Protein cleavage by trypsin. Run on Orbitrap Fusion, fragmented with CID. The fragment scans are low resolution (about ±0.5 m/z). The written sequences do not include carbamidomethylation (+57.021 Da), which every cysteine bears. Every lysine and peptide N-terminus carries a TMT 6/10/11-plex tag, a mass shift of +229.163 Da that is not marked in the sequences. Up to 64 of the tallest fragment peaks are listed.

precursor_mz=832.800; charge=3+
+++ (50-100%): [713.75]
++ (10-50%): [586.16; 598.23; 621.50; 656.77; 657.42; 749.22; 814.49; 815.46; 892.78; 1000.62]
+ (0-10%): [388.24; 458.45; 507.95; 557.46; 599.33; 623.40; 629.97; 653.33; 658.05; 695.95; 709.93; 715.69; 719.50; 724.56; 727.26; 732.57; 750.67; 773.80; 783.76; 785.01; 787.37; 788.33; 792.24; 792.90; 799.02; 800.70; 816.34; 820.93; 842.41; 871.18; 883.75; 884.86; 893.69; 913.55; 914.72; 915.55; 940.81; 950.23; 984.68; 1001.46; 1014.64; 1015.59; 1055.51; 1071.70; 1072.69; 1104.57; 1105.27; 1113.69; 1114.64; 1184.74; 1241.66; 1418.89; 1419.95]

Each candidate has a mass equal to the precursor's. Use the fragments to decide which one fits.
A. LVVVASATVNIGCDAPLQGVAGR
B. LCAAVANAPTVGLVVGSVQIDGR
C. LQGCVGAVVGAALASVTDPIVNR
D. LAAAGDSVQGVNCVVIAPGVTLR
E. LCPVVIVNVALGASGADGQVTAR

C

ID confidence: high
Marked peaks:
388.24: y3
586.16: b10²⁺
598.23: y5
599.33: y5 isotope
621.50: b11²⁺
656.77: b12²⁺
713.75: b13²⁺
749.22: b14²⁺
792.90: b15²⁺
814.49: y7
815.46: y7 isotope
892.78: b17²⁺
913.55: y8
914.72: y8 isotope
950.23: b18²⁺
1000.62: y9
1001.46: y9 isotope
1014.64: b8
1071.70: y10
1072.69: y10 isotope
1113.69: b9
1184.74: y11
1241.66: b11